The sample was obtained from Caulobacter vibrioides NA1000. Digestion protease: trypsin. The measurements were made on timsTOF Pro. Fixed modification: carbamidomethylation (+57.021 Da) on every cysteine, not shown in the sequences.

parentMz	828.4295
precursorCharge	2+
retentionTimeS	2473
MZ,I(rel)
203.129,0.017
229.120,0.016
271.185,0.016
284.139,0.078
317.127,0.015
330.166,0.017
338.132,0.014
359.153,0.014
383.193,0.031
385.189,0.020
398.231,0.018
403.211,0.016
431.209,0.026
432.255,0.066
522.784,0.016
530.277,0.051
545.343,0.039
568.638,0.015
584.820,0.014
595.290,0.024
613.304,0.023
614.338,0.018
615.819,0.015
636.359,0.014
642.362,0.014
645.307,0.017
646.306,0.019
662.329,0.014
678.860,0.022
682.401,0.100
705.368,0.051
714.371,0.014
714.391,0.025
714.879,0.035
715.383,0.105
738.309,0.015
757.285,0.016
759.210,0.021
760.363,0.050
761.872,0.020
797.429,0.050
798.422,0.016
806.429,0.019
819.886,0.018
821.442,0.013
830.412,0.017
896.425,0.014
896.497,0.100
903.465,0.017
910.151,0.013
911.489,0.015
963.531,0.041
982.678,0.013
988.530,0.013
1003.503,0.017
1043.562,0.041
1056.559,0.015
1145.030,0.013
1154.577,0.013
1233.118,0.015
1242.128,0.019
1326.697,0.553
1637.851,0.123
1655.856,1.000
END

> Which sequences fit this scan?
{"VETPWFVDHLSLGR": "99%"}

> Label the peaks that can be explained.
precursor = 1655.856, y11 = 1326.697, y8 = 896.497, y6 = 682.401, y4 = 432.255, y12-H2O^2 = 705.368, internal PWFV = 530.277, b6 = 760.363, y7 = 797.429, y9 = 1043.562, y5 = 545.343, internal PWF = 431.209, b5-H2O = 595.290, b5 = 613.304, internal TPW = 385.189, b3 = 330.166, internal PWFVD = 645.307, b2 = 229.120, y12^2 = 714.371